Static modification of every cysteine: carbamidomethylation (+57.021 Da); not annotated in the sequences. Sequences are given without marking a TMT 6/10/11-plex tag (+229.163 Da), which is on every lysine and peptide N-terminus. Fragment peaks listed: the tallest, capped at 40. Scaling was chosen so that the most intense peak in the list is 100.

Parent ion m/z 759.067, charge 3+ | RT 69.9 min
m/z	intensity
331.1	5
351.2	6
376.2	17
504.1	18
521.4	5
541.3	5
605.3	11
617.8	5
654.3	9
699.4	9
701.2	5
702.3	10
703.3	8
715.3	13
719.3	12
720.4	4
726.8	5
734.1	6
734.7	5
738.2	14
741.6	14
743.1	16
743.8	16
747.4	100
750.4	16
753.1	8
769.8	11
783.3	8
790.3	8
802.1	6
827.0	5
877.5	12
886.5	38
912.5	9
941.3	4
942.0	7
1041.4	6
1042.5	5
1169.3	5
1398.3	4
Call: TPIIEEEQNN[+0.9840]SANTQK (tentative, 60%) or TPIIEEEQN[+0.9840]NSANTQK (speculative, 35%) or TPIIEEEQ[+0.9840]NNSANTQK (speculative, 5%)
Taxon: Mus musculus
Observed mass: 2274.179 Da
Peak labels for the first candidate: {"b1": 331.1, "y1": 376.2, "y2": 504.1, "b3": 541.3, "y3": 605.3, "y9²⁺": 617.8, "b4": 654.3, "y4-NH3": 702.3, "y4": 719.3, "y4 iso1": 720.4, "y11-NH3²⁺ or y11-H2O²⁺": 738.2, "b11²⁺": 743.1, "p-H2O³⁺": 753.1, "b12-H2O²⁺": 769.8, "b5": 783.3, "y5": 790.3, "b13-H2O²⁺": 827.0, "y6": 877.5, "b14²⁺": 886.5, "b6": 912.5, "b15-H2O²⁺": 941.3, "b7": 1041.4, "b7 iso1": 1042.5}

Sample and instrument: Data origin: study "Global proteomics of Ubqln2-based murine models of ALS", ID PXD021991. Species listed for the study: Homo sapiens and Mus musculus. The study asks how loss or mutation of the proteasome shuttle UBQLN2, linked to familial ALS/FTD, changes the proteome of mouse neural tissue. This dataset is one TMT10-plex of hippocampus from Ubqln2 knockout and wild-type littermate male mice. It was split into 12 high-pH reversed-phase fractions, each analysed by SPS-MS3. Experimental condition: material: hippocampus; tmt channels: Ubqln2 knockout and wild type littermates mixed; method: TMT10-plex SPS-MS3, Orbitrap Fusion; fraction: 7. Protease for the digest: trypsin. Acquired with CID fragmentation. The fragment scans are low resolution (about ±0.5 m/z).